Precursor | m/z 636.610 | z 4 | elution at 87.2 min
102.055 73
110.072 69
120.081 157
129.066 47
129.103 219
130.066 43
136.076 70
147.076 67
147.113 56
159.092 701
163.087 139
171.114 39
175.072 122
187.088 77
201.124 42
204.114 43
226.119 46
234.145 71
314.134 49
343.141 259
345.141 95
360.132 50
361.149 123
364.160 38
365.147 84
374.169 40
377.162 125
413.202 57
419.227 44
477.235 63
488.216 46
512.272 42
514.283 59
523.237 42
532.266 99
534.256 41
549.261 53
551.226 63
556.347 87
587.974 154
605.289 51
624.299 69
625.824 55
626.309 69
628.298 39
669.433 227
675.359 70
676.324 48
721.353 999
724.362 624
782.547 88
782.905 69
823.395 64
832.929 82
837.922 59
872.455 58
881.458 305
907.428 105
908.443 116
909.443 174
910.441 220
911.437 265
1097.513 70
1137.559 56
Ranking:
#1 AKGVSLLLPTDVVIADKFAADANSK [0.99]
Modifications: none
Theoretical neutral mass: 2542.4007 Da
Explained intensity: 26%
Cleavages seen: 14 of 24
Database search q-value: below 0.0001
Residues whose order the peaks leave open: A1-L6, T10-V12, A15-K17, A22-N23
Ions assigned: b3-H2O++ = 120.081, y1-H2O = 129.103, y1 = 147.113, y2 = 234.145, PTD internal = 314.134, PTDV internal = 413.202, y4 = 419.227, PTDVV internal = 512.272, y5 = 534.256, b6 = 556.347, y17+++ = 587.974, y6 = 605.289, y12++ = 625.824, b7 = 669.433, y13++ = 675.359, y7 = 676.324, y8 = 823.395, y16++ = 832.929, y17-H2O++ = 872.455, y17++ = 881.458, y11 = 1137.559

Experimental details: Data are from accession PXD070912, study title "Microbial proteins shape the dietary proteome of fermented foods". The sample: material: tempeh; extract: SDS lysate, S-Trap tryptic peptides. The protease used was trypsin. Tandem mass spectra were obtained on Orbitrap Exploris 480 by means of HCD fragmentation.